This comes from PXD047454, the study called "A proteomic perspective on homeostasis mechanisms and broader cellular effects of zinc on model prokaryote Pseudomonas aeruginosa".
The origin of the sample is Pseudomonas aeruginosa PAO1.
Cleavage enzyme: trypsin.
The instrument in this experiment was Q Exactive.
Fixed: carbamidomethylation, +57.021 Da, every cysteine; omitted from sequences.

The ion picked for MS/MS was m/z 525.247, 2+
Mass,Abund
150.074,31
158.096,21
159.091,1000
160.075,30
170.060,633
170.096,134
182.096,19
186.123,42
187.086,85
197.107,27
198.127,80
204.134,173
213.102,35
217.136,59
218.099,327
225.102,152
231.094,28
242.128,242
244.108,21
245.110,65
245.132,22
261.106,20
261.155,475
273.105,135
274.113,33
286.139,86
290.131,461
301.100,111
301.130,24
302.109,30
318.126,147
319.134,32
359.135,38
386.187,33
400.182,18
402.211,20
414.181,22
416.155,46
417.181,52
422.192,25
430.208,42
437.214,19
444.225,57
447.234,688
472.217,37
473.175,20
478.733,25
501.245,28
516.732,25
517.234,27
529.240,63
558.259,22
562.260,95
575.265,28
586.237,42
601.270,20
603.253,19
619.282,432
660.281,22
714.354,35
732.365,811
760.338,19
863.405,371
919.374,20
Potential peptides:
#1 WMLGDWGGK: 0.99
Modifications: none | Elemental formula: C49H68N12O12S | Matched intensity: 66% | Measured neutral mass: 1048.479 Da | Residues the ladder does not order: G8-K9
Peak identities: 159.091 is W immonium, 186.123 is y2-H2O, 204.134 is y2, 217.136 is int ML-CO, 244.108 is int WG, 245.132 is int ML, 261.155 is y3, 286.139 is int LGD, 290.131 is a2, 301.130 is int WGG, 318.126 is b2, 359.135 is int GDW, 416.155 is int GDWG, 417.181 is int MLGD, 430.208 is y4-NH3, 447.234 is y4, 472.217 is int LGDW, 516.732 is precursor-NH3 2+, 517.234 is precursor-NH3 2+ isotope, 562.260 is y5, 575.265 is a5, 601.270 is y6-H2O, 603.253 is b5, 619.282 is y6, 714.354 is y7-H2O, 732.365 is y7, 863.405 is y8